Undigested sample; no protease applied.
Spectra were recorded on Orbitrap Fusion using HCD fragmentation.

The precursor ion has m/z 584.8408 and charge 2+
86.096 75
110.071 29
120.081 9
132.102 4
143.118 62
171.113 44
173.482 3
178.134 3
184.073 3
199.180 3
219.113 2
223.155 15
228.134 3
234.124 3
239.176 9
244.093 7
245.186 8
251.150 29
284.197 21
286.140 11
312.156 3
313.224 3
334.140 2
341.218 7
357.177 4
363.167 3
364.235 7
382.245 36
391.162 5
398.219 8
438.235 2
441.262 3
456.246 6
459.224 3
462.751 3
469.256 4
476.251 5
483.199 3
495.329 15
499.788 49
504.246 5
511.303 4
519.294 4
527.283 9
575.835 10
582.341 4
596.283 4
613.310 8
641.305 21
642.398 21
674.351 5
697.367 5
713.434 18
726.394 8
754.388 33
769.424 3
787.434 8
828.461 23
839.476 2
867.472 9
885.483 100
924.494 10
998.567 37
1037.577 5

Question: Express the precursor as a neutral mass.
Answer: 1167.667 Da, i.e. (m/z − 1.00728) × 2.

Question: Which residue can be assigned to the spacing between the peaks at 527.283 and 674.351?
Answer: Spacing 147.068 -> phenylalanine (F), residue mass 147.068.

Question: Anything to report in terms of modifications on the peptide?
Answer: No, none to report.

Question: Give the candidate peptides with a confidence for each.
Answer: GLLGDAFLHLI
Posterior probability: 0.99

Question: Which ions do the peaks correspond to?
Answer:
- y1, 132.10
- y2, 245.19
- y3, 382.25
- y4, 495.33
- y5, 642.40
- y6, 713.43
- y7, 828.46
- y8, 885.48
- y9, 998.57
- y9++, 499.79
- b2, 171.11
- b3, 284.20
- b4, 341.22
- b5, 456.25
- b6, 527.28
- b7, 674.35
- b8, 787.43
- b9, 924.49
- b9++, 462.75
- b10, 1037.58
- b10++, 519.29
- y3-H2O, 364.24
- y8-H2O, 867.47
- b5-H2O, 438.24
- b8-H2O, 769.42
- a2, 143.12
- a4, 313.22
- parent-H2O++, 575.84
- int. AF, 219.11
- int. LH-CO, 223.16
- int. GDA, 244.09
- int. LH, 251.15
- int. LGD, 286.14
- int. DAF, 334.14
- int. LGDA, 357.18
- int. GDAF, 391.16
- int. FLH, 398.22
- int. AFLH, 469.26
- int. FLHL, 511.30
- imm. L/I, 86.10
- imm. H, 110.07
- imm. F, 120.08

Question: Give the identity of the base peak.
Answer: The peak at m/z 885.483 is y8: the last 8 residues (GDAFLHLI), charge 1+.

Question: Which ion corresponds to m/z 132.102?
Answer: m/z 132.102 = y1; the last residue (I), charge 1+.

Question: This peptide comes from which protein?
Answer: Zinc transporter SLC39A7 (SLC39A7, Q92504), residues 179 to 189.